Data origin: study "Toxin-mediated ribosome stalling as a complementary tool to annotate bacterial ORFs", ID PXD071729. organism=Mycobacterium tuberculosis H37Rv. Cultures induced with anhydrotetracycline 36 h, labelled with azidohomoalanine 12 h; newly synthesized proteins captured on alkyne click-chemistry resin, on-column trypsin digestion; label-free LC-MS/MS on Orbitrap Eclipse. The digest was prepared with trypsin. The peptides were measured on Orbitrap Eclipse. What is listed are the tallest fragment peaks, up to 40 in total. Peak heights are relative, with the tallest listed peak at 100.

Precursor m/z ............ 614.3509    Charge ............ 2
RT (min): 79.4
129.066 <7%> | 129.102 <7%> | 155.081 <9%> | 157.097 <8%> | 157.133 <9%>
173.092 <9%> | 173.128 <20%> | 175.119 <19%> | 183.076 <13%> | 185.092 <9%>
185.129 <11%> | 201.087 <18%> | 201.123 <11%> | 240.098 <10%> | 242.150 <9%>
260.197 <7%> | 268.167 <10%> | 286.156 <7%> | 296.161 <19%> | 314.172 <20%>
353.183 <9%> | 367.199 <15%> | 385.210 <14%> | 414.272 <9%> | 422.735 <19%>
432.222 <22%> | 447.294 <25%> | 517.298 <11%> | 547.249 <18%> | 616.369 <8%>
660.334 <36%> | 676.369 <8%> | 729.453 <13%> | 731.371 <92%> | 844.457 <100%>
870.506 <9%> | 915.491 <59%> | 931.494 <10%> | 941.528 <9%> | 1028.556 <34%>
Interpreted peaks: 517.298 is y5; 616.369 is y6; 729.453 is y7; 129.102 is y1-H2O; 201.123 is y2-NH3; 240.098 is b2-H2O; 353.183 is b3-H2O
Match: EQLQLVIEGAK
How sure: 90%
Modified residues: none; Error: +0.2 ppm; Bond coverage: 3 of 10; Species: Mycobacterium tuberculosis